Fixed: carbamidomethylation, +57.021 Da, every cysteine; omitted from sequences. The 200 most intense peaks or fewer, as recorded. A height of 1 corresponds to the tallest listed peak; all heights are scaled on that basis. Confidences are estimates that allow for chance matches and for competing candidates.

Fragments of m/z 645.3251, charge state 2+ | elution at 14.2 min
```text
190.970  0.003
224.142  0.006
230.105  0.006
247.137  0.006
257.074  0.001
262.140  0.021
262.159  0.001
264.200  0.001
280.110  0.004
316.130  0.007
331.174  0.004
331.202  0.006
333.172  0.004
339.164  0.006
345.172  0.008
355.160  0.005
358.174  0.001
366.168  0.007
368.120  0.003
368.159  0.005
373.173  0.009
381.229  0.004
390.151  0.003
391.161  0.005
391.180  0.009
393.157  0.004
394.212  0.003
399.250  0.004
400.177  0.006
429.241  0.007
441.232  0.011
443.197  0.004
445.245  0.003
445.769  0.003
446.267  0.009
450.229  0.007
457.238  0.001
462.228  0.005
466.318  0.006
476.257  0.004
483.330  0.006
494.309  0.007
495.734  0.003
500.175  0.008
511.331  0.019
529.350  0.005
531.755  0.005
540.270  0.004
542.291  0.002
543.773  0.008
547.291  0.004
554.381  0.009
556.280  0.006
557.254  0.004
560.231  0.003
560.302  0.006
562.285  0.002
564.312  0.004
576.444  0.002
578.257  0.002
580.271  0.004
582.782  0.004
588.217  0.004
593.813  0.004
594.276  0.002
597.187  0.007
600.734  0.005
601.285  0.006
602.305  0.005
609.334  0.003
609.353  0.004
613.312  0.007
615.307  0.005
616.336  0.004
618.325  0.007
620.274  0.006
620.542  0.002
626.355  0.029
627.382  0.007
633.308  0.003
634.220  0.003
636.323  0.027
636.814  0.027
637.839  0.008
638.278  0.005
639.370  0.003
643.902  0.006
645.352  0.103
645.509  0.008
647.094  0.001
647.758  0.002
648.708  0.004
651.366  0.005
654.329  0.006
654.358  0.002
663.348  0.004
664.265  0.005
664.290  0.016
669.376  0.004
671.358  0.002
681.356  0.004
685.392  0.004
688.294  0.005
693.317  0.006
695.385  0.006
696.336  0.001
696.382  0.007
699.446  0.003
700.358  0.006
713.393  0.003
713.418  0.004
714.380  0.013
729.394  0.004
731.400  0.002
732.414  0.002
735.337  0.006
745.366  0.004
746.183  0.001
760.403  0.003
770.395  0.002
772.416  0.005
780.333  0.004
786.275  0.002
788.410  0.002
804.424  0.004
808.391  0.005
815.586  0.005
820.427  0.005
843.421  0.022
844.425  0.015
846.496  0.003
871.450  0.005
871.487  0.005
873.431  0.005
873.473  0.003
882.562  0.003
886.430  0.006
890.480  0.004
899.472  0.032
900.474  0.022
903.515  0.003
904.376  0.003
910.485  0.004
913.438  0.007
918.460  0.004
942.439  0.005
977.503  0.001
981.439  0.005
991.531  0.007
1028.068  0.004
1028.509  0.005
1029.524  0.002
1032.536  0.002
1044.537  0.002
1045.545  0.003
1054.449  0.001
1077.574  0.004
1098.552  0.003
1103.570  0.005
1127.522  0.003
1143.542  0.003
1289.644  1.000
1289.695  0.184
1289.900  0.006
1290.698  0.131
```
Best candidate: RLQLDSWEDK (0.90)
Modified residues: none
Calculated mass: 1288.6412 Da
Bonds covered: 6 of 9
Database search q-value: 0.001
Protein match: Single-stranded DNA-binding protein (Amuc_1863, B2UN66)
Location: 80-89
Organism: Akkermansia muciniphila
Measured neutral mass: 1288.636 Da
Specificity: one end was not made by the enzyme
Order not shown by the fragments: R1-L4
Fragment matches: 262.140 y2, 373.173 y3-H2O, 381.229 b3-NH3, 391.180 y3, 441.232 b7-H2O(2+), 450.229 b7(2+), 494.309 b4-NH3, 511.331 b4, 560.231 y4-NH3, 609.334 b5-NH3, 626.355 b5, 636.323 parent-H2O(2+), 636.814 parent-NH3(2+), 664.290 y5, 685.392 a6, 695.385 b6-H2O, 713.393 b6, 899.472 b7, 900.474 b7+i, 1028.509 b8, 1143.542 b9, 1289.644 parent

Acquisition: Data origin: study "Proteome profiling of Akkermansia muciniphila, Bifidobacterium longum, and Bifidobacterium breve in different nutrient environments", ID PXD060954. The sample under study is from Akkermansia muciniphila ATCC BAA-835. Sample conditions: strain: ATCC BAA-835; treatment: monoculture; medium: BHI base medium; material: cell pellet; time: 24 h. The proteins underwent trypsin digestion. Spectra were acquired on timsTOF Pro.